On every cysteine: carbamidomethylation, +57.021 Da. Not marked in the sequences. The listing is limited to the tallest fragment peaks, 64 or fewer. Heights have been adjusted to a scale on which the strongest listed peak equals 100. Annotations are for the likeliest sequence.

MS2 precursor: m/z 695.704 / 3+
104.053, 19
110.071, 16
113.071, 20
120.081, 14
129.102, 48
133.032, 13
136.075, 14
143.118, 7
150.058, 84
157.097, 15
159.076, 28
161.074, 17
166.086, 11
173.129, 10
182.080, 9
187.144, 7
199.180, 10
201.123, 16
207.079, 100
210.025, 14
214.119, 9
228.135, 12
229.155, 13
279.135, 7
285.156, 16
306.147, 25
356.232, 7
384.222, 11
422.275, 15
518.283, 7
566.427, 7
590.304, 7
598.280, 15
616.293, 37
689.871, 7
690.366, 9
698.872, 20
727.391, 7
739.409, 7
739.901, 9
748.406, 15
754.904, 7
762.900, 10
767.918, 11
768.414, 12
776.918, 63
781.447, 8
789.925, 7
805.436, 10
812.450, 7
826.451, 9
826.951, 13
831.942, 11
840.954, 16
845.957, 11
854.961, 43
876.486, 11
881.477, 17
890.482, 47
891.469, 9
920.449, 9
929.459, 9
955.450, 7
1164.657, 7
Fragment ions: y1 +M = 150.058, y2 +G = 207.079, y3 +V = 306.147, b5 = 616.293, b8 +PQN = 955.450, b12²⁺ = 698.872, b13²⁺ +V = 748.406, b14²⁺ +G = 776.918, b15²⁺ +V = 826.451, b16²⁺ +G = 854.961, b17²⁺ +A = 890.482, y17-H2O²⁺ = 840.954, b5-H2O = 598.280, b12-H2O²⁺ = 689.871, b12-NH3²⁺ = 690.366, b13-H2O²⁺ = 739.409, b13-NH3²⁺ = 739.901, b14-H2O²⁺ = 767.918, b16-H2O²⁺ = 845.957, b17-H2O²⁺ = 881.477, internal-VG-CO = 129.102, internal-VG = 157.097, internal-TV-CO = 173.129, internal-TV = 201.123, internal-GVG = 214.119, internal-VGA = 228.135, internal-GVGA = 285.156, imm(M) = 104.053, b14-H2O²⁺+i = 768.414, b15²⁺+i = 826.951
Candidate: KEEQTPQNKITVVGVGAVGM (confident)
Mods: none
Formula: C89H153N25O30S
Matched intensity: 66%
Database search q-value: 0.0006
Source protein: L-lactate dehydrogenase A chain (LDHA, P00338)
Location: 14-33
Specificity: one end was not made by the enzyme
Order not shown by the fragments: K1-T5, P6-N8, K9-V12

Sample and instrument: Source organism: Homo sapiens. Sample details: material: prefrontal cortex, sarkosyl-insoluble filament extract; clinical group: FTLD-TDP type C; extract: sarkosyl-insoluble, chymotrypsin digest; fraction: 4. The proteins had been digested by chymotrypsin. Setup: Q Exactive Plus, HCD.